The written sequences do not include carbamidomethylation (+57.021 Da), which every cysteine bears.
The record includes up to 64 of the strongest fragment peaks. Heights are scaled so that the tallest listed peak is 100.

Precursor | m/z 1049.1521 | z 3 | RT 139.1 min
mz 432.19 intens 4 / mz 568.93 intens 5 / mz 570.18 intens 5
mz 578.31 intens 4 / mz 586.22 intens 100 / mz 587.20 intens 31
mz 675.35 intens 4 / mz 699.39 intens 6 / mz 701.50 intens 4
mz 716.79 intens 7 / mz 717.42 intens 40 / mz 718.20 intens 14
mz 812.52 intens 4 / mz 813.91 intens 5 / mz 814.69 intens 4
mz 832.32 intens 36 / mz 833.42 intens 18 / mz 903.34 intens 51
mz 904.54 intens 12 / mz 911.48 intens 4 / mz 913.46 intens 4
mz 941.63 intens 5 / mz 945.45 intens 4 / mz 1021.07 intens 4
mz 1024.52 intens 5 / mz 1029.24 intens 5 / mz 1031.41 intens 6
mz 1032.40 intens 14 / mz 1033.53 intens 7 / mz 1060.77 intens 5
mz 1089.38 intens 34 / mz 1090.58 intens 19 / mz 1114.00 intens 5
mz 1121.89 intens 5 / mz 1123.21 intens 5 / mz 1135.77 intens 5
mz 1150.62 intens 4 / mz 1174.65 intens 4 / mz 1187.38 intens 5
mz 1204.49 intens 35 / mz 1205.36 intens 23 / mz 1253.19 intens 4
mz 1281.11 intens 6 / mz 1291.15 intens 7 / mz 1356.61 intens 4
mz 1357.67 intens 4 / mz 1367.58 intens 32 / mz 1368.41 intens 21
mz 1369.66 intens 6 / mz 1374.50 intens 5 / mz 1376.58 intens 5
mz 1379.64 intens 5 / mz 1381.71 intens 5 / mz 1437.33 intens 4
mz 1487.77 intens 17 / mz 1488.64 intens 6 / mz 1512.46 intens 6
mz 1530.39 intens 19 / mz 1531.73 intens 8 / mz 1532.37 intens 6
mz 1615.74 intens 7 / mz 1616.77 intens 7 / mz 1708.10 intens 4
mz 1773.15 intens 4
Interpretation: YAPDEVHTFNSLLQYYDGEADMPGGLSR
Match probability: 0.99
Other contenders: none in contention
Elemental formula: C139H201N35O47S; Calculated monoisotopic mass: 3144.4135 Da; Precursor mass error: +6.7 ppm; Matched intensity: 71%; Cleavages seen: 13 of 27; Source protein: Fe(3+) dicitrate transport protein FecA (fecA, P13036); Position in protein: 322-349; Precursor neutral mass: 3144.434 Da
Identified fragments: y(6) at 586.22, y(9) at 903.34, y(7) at 717.42, y(8) at 832.32, y(12) at 1204.49, y(11) at 1089.38, y(13) at 1367.58, y(6) isotope at 587.20, y(12) isotope at 1205.36, y(13) isotope at 1368.41, y(14) at 1530.39, y(8) isotope at 833.42, b(13) at 1487.77, y(10) at 1032.40, y(9) isotope at 904.54, b(14) at 1615.74, b(14) isotope at 1616.77, y(10) isotope at 1033.53, y(7)-H2O at 699.39, b(13) isotope at 1488.64, b(12) at 1374.50, b(19)++ at 1121.89, b(12)-H2O at 1356.61, y(4) at 432.19, b(8) at 913.46

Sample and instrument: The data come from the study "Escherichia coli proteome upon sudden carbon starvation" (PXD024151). The origin of the sample is Escherichia coli. Conditions of this sample: material: cells. Enzymatic digestion was performed using trypsin. Acquired on LTQ Orbitrap Elite with CID. Expect fragment mass errors of up to 0.5 m/z.